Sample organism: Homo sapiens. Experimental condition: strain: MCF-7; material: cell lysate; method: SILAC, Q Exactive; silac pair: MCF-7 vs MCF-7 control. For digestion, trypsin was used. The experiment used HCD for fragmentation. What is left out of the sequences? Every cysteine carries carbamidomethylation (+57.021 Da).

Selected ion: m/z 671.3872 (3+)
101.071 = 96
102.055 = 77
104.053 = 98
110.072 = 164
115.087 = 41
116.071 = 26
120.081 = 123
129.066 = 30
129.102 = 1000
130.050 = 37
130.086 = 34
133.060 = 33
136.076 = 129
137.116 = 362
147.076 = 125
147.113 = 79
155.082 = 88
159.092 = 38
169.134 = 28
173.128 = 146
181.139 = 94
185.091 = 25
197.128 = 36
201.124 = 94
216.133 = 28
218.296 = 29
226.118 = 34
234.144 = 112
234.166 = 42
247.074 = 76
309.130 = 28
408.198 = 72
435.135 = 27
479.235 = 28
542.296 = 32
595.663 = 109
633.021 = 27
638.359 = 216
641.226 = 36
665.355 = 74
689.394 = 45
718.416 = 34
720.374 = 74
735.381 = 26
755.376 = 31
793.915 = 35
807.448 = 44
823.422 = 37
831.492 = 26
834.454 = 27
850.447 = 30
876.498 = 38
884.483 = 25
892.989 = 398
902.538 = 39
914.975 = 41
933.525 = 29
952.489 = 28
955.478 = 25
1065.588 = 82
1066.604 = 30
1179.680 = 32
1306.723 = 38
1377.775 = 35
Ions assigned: 129.102 is y1-H2O, 892.989 is y17++, 638.359 is y18+++, 110.072 is imm. H, 136.076 is imm. Y, 234.144 is y2, 595.663 is y17+++, 101.071 is imm. Q, 1065.588 is y9, 147.113 is y1, 689.394 is y12++, 807.448 is y14++, 902.538 is y8, 1306.723 is y11, 1377.775 is y12, 718.416 is y6, 130.086 is y1-NH3, 933.525 is b18++, 216.133 is y2-H2O, 309.130 is int GGGH, 834.454 is b9, 831.492 is y7, 884.483 is y17-NH3++
Best hit: VKGGGHVAQIYAIRQSISK (confidence 99%)
PTMs: none
Chemical formula: C89H150N28O25
Precursor mass error: +3.5 ppm
Intensity explained: 54%
Bond coverage: 12 of 18
Organism: Homo sapiens
Measured neutral mass: 2011.140 Da